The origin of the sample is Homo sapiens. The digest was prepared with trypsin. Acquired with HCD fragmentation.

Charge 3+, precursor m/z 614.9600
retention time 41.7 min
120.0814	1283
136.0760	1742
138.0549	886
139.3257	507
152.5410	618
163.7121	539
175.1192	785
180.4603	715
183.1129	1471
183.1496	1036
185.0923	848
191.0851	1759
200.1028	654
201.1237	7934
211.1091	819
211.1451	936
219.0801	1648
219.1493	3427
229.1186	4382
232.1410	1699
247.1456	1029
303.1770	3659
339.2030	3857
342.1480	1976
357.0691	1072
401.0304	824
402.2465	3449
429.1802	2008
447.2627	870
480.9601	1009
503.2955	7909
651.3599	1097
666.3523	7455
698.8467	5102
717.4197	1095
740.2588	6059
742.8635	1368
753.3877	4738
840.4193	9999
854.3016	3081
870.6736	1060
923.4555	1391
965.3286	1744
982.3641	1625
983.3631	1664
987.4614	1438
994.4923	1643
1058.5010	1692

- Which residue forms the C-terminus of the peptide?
  Arginine, i.e. R.

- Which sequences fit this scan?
  EVMSPLQAM(ox)SSYTVAGR, very strong

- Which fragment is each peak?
  136.0760: imm Y
175.1192: y1
183.1496: internal-PL-28
185.0923: internal-SP
191.0851: internal-MS-28
200.1028: internal-QA
201.1237: a2
211.1091: b2-18
211.1451: internal-PL
219.0801: internal-MS
229.1186: b2
232.1410: y2
303.1770: y3
339.2030: internal-PLQ
342.1480: b3-18
402.2465: y4
429.1802: b4-18
503.2955: y5
666.3523: y6
698.8467: y13(2+)
753.3877: y7
840.4193: y8
923.4555: y9-64
987.4614: y9
994.4923: y10-64
1058.5010: y10